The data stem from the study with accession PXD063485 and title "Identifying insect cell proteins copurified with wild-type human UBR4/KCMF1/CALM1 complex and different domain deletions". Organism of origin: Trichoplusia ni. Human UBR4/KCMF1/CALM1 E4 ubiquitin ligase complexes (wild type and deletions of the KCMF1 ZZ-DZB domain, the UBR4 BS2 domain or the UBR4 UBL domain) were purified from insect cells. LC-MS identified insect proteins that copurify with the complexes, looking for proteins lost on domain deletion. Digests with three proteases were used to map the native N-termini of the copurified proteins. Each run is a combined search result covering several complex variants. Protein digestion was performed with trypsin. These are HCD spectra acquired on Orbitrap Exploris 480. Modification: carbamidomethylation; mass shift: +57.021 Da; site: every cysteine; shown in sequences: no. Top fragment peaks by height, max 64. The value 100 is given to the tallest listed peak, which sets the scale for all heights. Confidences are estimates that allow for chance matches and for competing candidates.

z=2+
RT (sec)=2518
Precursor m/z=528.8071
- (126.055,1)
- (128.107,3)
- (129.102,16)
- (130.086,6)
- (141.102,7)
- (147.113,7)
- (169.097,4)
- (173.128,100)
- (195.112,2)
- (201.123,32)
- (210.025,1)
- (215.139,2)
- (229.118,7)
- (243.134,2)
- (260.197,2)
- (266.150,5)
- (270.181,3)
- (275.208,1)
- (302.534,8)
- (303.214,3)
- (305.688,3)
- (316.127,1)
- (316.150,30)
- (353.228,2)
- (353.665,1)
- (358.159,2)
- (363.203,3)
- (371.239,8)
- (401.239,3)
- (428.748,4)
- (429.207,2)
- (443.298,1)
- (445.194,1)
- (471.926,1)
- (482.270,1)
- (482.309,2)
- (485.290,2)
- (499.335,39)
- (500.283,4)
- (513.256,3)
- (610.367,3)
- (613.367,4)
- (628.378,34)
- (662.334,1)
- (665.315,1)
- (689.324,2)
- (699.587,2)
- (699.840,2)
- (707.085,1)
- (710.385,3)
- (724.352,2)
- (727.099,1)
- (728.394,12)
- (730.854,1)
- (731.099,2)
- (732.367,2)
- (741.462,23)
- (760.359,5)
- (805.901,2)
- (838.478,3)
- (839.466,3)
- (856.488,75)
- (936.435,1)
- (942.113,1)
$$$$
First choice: SIDIEPVRK (0.99)
Chemical formula: C46H81N13O15
Calculated mass: 1055.5975 Da
Error: +2.0 ppm
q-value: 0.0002
Protein: LOW QUALITY PROTEIN: baculoviral IAP repeat-containing protein 6-like (LOC113492500, A0A7E5VBV7)
Position in protein: 150-158
Protein's organism: Trichoplusia ni
Observed mass: 1055.600 Da
Assigned peaks: y1-H2O at 129.102; y1-NH3 at 130.086; y1 at 147.113; a2 at 173.128; b2 at 201.123; int(IE-CO) at 215.139; int(ID) at 229.118; int(IE) at 243.134; y2 at 303.214; y5-H2O^2+ at 305.688; b3 at 316.150; int(PVR) at 353.228; int(DIE) at 358.159; y7^2+ at 428.748; int(EPVR) at 482.270; y4-NH3 at 482.309; y8^2+ at 485.290; y4 at 499.335; y5-H2O at 610.367; y5 at 628.378; y6 at 741.462; y7-H2O at 838.478; y7-NH3 at 839.466; y7 at 856.488